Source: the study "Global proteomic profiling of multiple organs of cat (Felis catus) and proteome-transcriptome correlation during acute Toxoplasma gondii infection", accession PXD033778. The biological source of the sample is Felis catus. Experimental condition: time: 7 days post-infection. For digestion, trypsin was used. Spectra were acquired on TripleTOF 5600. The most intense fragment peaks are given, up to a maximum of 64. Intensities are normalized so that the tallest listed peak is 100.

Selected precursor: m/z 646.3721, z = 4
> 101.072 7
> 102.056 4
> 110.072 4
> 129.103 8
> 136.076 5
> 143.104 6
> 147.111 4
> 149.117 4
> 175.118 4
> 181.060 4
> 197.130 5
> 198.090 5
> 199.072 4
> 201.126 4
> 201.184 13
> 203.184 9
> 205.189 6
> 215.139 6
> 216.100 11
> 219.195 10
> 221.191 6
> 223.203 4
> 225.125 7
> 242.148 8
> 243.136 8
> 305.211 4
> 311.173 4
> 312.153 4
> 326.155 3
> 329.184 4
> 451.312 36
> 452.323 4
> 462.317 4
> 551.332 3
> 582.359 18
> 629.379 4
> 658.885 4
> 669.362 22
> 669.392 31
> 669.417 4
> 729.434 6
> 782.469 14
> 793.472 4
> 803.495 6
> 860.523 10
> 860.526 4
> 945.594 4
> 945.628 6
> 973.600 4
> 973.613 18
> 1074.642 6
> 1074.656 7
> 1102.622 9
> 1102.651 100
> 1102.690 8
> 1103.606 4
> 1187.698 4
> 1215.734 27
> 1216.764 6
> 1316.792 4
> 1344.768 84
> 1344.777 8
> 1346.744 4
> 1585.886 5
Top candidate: [iTRAQ8plex]-RTLQGLEIELQSQLSMK[iTRAQ8plex]
Confidence: 0.50
Not ruled out: [iTRAQ8plex]-RTIQGLEIELQSQLSMK[iTRAQ8plex] (confidence 0.50)
Peak annotations (top candidate): 451.312 = y1 | 582.359 = y2 | 669.392 = y3 | 782.469 = y4 | 803.495 = b4 | 860.526 = b5 | 973.613 = b6 | 1102.651 = b7 | 1215.734 = b8 | 1344.777 = b9 | 729.434 = b10^2 | 793.472 = b11^2 | 1074.656 = a7 | 197.130 = int TL-H2O | 215.139 = int TL | 225.125 = int LE-H2O | 242.148 = int LQ | 243.136 = int LE | 311.173 = int LQS-H2O | 329.184 = int LQS | 101.072 = immonium Q | 102.056 = immonium E | 305.211 = intact tag